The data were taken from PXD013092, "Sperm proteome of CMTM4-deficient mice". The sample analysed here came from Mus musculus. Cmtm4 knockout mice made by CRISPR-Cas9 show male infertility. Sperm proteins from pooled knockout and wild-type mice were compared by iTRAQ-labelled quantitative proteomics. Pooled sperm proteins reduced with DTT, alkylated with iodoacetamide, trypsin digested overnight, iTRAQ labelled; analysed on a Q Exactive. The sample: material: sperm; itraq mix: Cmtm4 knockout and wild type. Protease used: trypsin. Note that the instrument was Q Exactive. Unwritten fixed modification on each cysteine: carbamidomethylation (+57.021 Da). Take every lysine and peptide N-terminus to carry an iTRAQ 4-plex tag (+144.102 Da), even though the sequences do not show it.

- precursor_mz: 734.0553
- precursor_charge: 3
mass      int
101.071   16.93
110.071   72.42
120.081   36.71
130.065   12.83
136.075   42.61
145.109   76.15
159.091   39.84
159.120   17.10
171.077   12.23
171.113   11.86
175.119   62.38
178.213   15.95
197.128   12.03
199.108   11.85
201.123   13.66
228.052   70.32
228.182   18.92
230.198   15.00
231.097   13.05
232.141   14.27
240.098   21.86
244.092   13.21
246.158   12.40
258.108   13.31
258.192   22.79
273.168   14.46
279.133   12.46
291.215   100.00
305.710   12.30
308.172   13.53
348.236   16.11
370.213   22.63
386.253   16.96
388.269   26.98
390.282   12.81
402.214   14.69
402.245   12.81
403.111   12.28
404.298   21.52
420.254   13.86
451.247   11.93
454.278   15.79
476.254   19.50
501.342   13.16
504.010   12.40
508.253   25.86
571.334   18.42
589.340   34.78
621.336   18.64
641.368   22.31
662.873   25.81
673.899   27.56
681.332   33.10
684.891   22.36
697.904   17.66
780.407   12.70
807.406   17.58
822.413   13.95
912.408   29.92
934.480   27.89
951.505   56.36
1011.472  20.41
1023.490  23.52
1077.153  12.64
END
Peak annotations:
y1 +K	291.215
y2 +Y	454.278
y4^2+ +RE	370.213
y6 +PD	951.505
y6^2+	476.254
y8^2+ +LL	589.340
y14^2+	934.480
b1 +S	232.141
b5	681.332
b6 +V	780.407
b8 +QD	1023.490
b3-H2O	402.214
immonium Q	101.071
immonium F	120.081
immonium Y	136.075
tag ion	145.109
Match: STSFNVQDLLPDREYK [99%]
Modifications: only the fixed ones | Calculated monoisotopic mass: 2199.1415 Da | Intensity explained: 36% | Backbone bonds with an ion: 9 of 15 | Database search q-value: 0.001 | From protein: Myosin light chain kinase, smooth muscle (Mylk, Q6PDN3) | Protein positions: 1408-1423 | Species: Mus musculus | Order not shown by the fragments: S3-N5, Q7-D8, P11-D12, R13-E14